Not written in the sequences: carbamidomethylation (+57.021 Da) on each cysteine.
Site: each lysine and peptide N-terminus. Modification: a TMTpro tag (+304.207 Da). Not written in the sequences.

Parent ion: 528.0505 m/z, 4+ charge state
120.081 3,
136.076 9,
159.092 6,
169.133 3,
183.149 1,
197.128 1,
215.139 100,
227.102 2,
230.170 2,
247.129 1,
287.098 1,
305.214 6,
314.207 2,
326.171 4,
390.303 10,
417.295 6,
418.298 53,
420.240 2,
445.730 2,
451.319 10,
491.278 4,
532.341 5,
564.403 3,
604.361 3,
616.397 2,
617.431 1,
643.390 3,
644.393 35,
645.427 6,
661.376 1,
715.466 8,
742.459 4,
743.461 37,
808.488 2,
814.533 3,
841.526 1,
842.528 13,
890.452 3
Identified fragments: W immonium = 159.092, tag ion = 305.214, b1+ = 420.240, y1+ = 451.319, b2+ = 491.278, y2+ = 564.403, b3+ = 604.361, b4+ = 661.376, b6+ = 890.452
Candidate: DALGNDVVAAEWLK
Estimated confidence: high
Modified residues: only the fixed ones; Formula: C83[13C]14H155N19[15N]4O28; Precursor error: -1.6 ppm; Explained intensity: 11%; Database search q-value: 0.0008
Looks chimeric with: LPEVVPV (2+), giving y2+ = 215.139, y3+ = 314.207, b3+ = 644.393, b4+ = 743.461, b5+ = 842.528

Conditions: Derived from Arabidopsis thaliana. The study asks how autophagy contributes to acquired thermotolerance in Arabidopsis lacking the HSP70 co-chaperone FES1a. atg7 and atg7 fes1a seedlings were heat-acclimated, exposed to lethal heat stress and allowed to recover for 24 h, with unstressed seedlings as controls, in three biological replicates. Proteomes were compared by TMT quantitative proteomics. Sample conditions: material: seedlings; medium: MS solid medium. The digest was prepared with trypsin. The instrument was Q Exactive HF, and the fragmentation method was HCD.